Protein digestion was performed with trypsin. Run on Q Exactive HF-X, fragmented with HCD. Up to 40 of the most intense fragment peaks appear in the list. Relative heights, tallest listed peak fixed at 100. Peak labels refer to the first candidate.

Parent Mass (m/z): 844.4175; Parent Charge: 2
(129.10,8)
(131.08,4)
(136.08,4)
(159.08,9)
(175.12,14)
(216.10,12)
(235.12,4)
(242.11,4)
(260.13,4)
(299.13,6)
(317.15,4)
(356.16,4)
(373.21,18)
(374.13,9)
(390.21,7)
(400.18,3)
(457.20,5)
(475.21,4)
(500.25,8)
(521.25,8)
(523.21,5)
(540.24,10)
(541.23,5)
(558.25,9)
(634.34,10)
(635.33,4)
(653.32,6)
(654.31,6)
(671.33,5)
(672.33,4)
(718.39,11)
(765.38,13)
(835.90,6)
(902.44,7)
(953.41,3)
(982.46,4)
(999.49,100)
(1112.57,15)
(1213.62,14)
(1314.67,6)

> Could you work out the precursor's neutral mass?
Applying (m/z − 1.00728) × 2 yields 1686.820 Da.

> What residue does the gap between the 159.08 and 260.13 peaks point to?
The residue matching the gap of 101.05 is threonine (T), residue mass 101.05.

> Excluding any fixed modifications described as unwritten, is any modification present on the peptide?
None to report.

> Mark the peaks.
999.49 [y8+]; 1112.57 [y9+]; 175.12 [y1+]; 1213.62 [y10+]; 765.38 [y6+]; 216.10 [internal-TN]; 634.34 [y5+]; 558.25 [b6-H2O+]; 159.08 [b2+]; 521.25 [y4+]; 500.25 [y8++]; 390.21 [y3+]; 902.44 [y7+]; 835.90 [p-NH3++]; 299.13 [internal-TNT-H2O]; 1314.67 [y11+]; 671.33 [b7-H2O+]; 457.20 [b5-H2O+]; 235.12 [internal-PH]; 260.13 [b3+]; 131.08 [a2+]; 475.21 [b5+]; 317.15 [internal-TNT]; 242.11 [b3-H2O+]; 356.16 [b4-H2O+]; 982.46 [y8-NH3+]

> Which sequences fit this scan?
SATNTTLPHMLMSQR - almost certain, 99%

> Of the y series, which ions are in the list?
y1, y3, y4, y5, y6, y7, y8, y9, y10 and y11.

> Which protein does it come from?
Transcriptional repressor p66-beta (Gatad2b, Q8VHR5), residues 251 to 265.

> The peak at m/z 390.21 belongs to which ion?
m/z 390.21 is y3+: the last 3 residues (SQR), charge 1+.

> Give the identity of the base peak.
Ion: y8+. m/z: 999.49. Corresponds to the last 8 residues (PHMLMSQR), charge 1+.